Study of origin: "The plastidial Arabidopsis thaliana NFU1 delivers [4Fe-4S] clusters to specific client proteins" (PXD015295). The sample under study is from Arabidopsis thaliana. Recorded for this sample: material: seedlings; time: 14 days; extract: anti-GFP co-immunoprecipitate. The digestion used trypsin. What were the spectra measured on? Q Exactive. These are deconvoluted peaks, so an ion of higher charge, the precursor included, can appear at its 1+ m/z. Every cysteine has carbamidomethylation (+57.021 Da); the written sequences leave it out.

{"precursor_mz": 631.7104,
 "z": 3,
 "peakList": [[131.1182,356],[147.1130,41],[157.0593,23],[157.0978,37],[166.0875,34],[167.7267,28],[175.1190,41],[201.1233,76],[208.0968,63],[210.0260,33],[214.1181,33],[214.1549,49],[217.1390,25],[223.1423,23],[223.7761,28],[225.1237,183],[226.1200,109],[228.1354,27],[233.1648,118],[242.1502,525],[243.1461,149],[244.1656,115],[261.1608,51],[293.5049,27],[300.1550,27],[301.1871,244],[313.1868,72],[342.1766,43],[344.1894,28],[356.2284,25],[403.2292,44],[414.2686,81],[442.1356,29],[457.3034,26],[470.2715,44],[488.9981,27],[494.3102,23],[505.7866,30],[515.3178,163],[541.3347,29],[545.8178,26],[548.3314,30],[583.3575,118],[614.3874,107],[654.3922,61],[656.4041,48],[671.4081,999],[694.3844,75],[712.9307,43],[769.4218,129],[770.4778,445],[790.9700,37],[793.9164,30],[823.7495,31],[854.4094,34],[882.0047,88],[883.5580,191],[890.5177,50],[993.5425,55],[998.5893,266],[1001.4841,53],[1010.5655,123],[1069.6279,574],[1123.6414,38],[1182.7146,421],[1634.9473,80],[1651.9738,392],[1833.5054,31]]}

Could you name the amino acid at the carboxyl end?
Lysine (K)

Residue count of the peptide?
The peptide is 19 residues long.

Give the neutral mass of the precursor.
1892.109 Da, which is the difference m/z − 1.00728 multiplied by 3.

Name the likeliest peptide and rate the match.
LQAGVNKLADLVGVTLGPK
Posterior probability: 99%
Next best: none close

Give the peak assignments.
147.1130 is y1, 244.1656 is y2, 301.1871 is y3, 414.2686 is y4, 515.3178 is y5, 614.3874 is y6, 671.4081 is y7, 770.4778 is y8, 883.5580 is y9, 998.5893 is y10, 1069.6279 is y11, 1182.7146 is y12, 712.9307 is y14 2+, 790.9700 is y16 2+, 1651.9738 is y17, 890.5177 is y18 2+, 242.1502 is b2, 313.1868 is b3, 1010.5655 is b10, 505.7866 is b10 2+, 1123.6414 is b11, 654.3922 is y7-NH3, 1634.9473 is y17-NH3, 882.0047 is y18-NH3 2+, 225.1237 is b2-NH3, 694.3844 is b7-NH3, 993.5425 is b10-NH3, 214.1549 is a2, 157.0978 is GV internal, 201.1233 is VT internal, 214.1181 is VN internal, 228.1354 is AGV internal, 243.1461 is NK internal, 300.1550 is LAD internal, 342.1766 is AGVN internal, 356.2284 is NKL internal

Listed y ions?
y1, y2, y3, y4, y5, y6, y7, y8, y9, y10, y11, y12, y14, y16, y17 and y18.

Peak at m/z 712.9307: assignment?
At m/z 712.9307: y14 2+, corresponding to the last 14 residues (NKLADLVGVTLGPK), charge 2+.

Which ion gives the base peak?
For m/z 671.4081, the assignment is y7: the last 7 residues (GVTLGPK), charge 1+.

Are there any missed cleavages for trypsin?
Missed cleavage count: 1; located after K7.